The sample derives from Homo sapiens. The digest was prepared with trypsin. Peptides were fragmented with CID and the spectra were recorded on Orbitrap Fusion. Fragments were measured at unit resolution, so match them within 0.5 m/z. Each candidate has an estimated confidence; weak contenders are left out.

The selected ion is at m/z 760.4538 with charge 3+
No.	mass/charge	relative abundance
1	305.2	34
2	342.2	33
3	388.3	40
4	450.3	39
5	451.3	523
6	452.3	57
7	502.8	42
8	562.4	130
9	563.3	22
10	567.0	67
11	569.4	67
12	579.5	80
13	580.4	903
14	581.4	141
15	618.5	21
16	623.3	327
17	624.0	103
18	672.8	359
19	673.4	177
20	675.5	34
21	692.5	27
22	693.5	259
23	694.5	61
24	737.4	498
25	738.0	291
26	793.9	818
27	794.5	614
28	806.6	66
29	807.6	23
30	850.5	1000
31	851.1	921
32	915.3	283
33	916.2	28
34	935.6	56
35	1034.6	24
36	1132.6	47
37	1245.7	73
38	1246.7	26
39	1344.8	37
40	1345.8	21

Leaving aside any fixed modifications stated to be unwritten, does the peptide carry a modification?
Yes. On the peptide: a TMTpro tag on the N-terminus and a TMTpro tag on K14.

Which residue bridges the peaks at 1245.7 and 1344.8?
Gap of 99.1 observed, consistent with residue mass 99.1 for valine (V).

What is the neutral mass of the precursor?
Evaluating 3 × (m/z − 1.00728) gives 2278.340 Da.

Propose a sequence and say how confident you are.
(tmtpro)-LTVQEEQIVELIEK(tmtpro)
Certainty: high, 99%

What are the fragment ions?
{"y1 +K(tmtpro)": 451.3, "y2 +E": 580.4, "y3 +I": 693.5, "y4 +L": 806.6, "y5 +E": 935.6, "y6 +V": 1034.6, "b3 +(tmtpro)-LTV": 618.5, "b6++ +QEE": 502.8, "b7 +Q": 1132.6, "b7++": 567.0, "b8 +I": 1245.7, "b8++": 623.3, "b9 +V": 1344.8, "b9++": 672.8, "b10++ +E": 737.4, "b11++ +L": 793.9, "b12++ +I": 850.5, "b13++ +E": 915.3, "y2-H2O": 562.4, "y3-H2O": 675.5, "y1 13C": 452.3, "y2 13C": 581.4, "y3 13C": 694.5, "y4 13C": 807.6, "b8 13C": 1246.7, "b9 13C": 1345.8}